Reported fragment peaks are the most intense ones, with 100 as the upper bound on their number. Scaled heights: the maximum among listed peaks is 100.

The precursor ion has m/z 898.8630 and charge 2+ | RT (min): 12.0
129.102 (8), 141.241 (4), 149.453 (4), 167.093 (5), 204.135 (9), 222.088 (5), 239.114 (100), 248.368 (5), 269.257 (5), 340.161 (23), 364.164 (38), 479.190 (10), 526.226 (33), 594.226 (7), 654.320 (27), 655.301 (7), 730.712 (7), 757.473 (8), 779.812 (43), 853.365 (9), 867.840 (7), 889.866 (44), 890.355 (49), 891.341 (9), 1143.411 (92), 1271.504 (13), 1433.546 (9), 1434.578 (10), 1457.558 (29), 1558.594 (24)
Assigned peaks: {"y2": 204.135, "y3": 364.164, "y4": 479.190, "y5": 594.226, "y9": 1143.411, "y10": 1271.504, "y12": 1457.558, "y13": 1558.594, "y13 2+": 779.812, "b2": 239.114, "b3": 340.161, "b5": 526.226, "b6": 654.320, "b12": 1433.546, "y1-H2O": 129.102, "precursor-H2O 2+": 889.866, "precursor-NH3 2+": 890.355}
Sequence: THTGEKPYEC[+57.0215]DDC[+57.0215]GK - very high, 99%
Error: -1.5 ppm
Neutral mass: 1795.711 Da
Stretches of unproven order: T1-H2, G4-E5, P7-C10, G14-K15

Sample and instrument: The sample was prepared from Homo sapiens. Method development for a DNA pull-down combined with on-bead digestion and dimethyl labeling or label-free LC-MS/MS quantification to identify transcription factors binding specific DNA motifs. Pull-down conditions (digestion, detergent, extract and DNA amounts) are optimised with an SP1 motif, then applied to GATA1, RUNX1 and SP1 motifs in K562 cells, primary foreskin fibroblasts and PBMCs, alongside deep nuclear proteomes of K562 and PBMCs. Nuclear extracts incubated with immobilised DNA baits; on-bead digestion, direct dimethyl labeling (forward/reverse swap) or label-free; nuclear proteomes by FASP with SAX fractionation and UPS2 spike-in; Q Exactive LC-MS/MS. Sample details: material: peripheral blood mononuclear cell nuclear extract; treatment: none (nuclear proteome); extract: nuclear extract, FASP digest; method: label-free, SAX fractionation; fraction: SAX pH 8. Digest: trypsin. Tandem mass spectra were obtained by HCD.